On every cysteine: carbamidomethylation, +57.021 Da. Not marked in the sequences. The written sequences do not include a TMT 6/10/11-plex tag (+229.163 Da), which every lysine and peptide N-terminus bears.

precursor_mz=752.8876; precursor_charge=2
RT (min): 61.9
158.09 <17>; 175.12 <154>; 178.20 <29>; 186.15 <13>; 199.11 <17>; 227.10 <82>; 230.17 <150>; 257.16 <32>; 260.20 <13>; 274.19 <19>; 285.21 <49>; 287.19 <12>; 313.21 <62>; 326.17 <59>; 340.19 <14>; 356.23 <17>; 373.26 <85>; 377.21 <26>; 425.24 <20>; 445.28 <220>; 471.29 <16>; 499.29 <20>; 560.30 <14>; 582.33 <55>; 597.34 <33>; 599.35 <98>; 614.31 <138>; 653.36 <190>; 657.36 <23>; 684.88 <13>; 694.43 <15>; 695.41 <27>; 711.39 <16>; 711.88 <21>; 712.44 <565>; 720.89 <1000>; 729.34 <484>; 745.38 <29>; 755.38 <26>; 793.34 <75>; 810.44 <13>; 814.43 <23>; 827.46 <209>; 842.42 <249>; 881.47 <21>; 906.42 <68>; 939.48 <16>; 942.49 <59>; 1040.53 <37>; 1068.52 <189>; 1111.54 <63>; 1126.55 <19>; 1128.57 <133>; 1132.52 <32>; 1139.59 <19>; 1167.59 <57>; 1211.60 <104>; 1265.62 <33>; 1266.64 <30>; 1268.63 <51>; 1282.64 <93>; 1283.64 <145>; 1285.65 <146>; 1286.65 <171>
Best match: M[+15.9949]WDDLPEVVR (99%)
Formula: C64[13C]4H106N15[15N]O20S | Calculated monoisotopic mass: 1503.7595 Da | Error: +0.8 ppm | Cleavages seen: 8 of 9 | Protein match: D-beta-hydroxybutyrate dehydrogenase, mitochondrial (Bdh1, Q80XN0) | Position in protein: 260-269 | Organism: Mus musculus | Order not fixed by the main ion series: P6-E7
Matched peaks: 175.12 = y1, 274.19 = y2, 373.26 = y3, 599.35 = y5, 712.44 = y6, 827.46 = y7, 942.49 = y8, 1128.57 = y9, 377.21 = b1, 793.34 = b4, 906.42 = b5, 1132.52 = b7, 158.09 = y1-NH3, 257.16 = y2-NH3, 356.23 = y3-NH3, 582.33 = y5-NH3, 694.43 = y6-H2O, 695.41 = y6-NH3, 810.44 = y7-NH3, 1111.54 = y9-NH3, 499.29 = b2-CH4SO, 614.31 = b3-CH4SO, 729.34 = b4-CH4SO, 842.42 = b5-CH4SO, 939.48 = b6-CH4SO, 1068.52 = b7-CH4SO, 1167.59 = b8-CH4SO, 720.89 = prec-CH4SO++, 326.17 = internal-DLP, 340.19 = internal-LPE, 425.24 = internal-PEVV, 230.17 = whole tag

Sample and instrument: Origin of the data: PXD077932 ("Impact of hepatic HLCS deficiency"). Sample origin: Mus musculus. The sample: run type: fraction series; material: liver; genotype: Hlcs floxed; time: 24 h fasted; tmt mix: eGFP-injected control and iCre-injected Hlcs liver knockout; fraction: 16. Protease for the digest: trypsin. Fragmentation: HCD; instrument: Orbitrap Fusion Lumos.